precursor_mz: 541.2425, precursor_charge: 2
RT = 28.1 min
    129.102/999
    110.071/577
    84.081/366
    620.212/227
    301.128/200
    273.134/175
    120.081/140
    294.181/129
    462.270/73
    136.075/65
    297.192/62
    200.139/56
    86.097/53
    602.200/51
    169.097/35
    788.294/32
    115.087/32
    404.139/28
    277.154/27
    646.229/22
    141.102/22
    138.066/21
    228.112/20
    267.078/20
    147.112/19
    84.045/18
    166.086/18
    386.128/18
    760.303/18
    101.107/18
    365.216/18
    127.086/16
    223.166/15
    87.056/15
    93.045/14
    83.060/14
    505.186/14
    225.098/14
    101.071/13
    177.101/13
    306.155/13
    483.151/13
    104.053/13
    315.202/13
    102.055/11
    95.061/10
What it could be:
1. HYCTDPAKF, 99%
Modified residues: none
Chemical formula: C49H68N12O14S
Explained intensity: 64%
Bond coverage: 7 of 8
Protein: GPN-loop GTPase 2 (GPN2, Q9H9Y4)
Organism: Homo sapiens
Order not shown by the fragments: H1-Y2
What each peak is: Imm-H = 110.071; Imm-K-NH3 = 84.081; b5 = 620.212; b2 = 301.128; a2 = 273.134; Imm-F = 120.081; y2 = 294.181; y4 = 462.270; Imm-Y = 136.075; PAK internal = 297.192; AK internal = 200.139; b5-H2O = 602.200; PA internal = 169.097; b7 = 788.294; b3 = 404.139; y2-NH3 = 277.154; PA-CO internal = 141.102; YC internal = 267.078; y1 = 166.086; b3-H2O = 386.128; a7 = 760.303; Imm-K = 101.107; y3 = 365.216; b4 = 505.186; YCTD internal = 483.151

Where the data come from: Species of origin: Homo sapiens. Prep note: protease digestion skipped. Acquisition was done on Q Exactive.